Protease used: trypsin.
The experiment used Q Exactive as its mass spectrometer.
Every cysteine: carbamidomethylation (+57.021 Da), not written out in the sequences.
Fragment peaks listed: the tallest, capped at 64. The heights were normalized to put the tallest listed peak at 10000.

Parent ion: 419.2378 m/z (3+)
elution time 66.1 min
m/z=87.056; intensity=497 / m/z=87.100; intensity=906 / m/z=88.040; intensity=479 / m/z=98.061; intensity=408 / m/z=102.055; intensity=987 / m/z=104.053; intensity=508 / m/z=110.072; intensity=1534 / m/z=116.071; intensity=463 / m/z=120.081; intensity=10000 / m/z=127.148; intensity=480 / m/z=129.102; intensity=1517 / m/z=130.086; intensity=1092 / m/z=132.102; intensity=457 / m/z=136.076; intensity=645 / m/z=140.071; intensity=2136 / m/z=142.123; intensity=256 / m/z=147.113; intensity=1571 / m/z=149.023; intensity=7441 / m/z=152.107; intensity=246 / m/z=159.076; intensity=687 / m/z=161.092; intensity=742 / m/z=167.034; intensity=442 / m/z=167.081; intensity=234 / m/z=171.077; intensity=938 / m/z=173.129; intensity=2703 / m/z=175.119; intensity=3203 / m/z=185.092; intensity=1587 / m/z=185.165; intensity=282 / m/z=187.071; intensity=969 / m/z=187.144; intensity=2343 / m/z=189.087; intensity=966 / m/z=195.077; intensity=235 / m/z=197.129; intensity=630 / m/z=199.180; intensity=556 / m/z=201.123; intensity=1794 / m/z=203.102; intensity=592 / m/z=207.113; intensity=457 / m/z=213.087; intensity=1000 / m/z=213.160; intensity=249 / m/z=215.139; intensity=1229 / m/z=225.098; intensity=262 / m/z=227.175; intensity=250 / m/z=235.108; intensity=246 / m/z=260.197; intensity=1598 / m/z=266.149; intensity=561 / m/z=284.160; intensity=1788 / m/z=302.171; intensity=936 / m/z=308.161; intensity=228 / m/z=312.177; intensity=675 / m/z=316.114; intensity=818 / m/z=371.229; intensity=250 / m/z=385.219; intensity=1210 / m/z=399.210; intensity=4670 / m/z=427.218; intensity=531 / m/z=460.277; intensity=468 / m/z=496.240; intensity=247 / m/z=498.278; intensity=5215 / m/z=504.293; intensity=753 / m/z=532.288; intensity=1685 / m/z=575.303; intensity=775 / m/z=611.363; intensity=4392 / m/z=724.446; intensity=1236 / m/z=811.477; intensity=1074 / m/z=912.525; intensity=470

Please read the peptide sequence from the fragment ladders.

The neutral mass calculated from the precursor m/z 419.2378 and charge 3+ is 1254.692 Da.

The y ions, taken from the C-terminus, build up from water plus a proton (19.018):
y1 175.119: +156.101 = R
y2 312.177: +137.058 = H
y3 399.210: +87.033 = S
y4 498.278: +99.068 = V
y5 611.363: +113.085 = L/I
y6 724.446: +113.083 = L/I
y7 811.477: +87.031 = S
y8 912.525: +101.048 = T
Final y -> MH+: 343.17 = a stretch that the mass alone does not identify

That gives {343.17}TSLLVSHR; these steps do not settle the rest. Mass does not tell L from I, so L stands for either.

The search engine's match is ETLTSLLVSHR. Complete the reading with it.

343.17 = ETL (calculated 343.174)
Whole peptide: calculated 1254.693 Da, measured 1254.692.

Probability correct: 99%
Marked peaks:
- 102.055: a1+
- 110.072: immonium H
- 175.119: y1+
- 203.102: a2+
- 213.087: b2-H2O+
- 284.160: internal LTS-H2O
- 302.171: internal LTS
- 312.177: y2+
- 399.210: y3+
- 427.218: b4-H2O+
- 498.278: y4+
- 532.288: b10-H2O++
- 611.363: y5+
- 724.446: y6+
- 811.477: y7+
- 912.525: y8+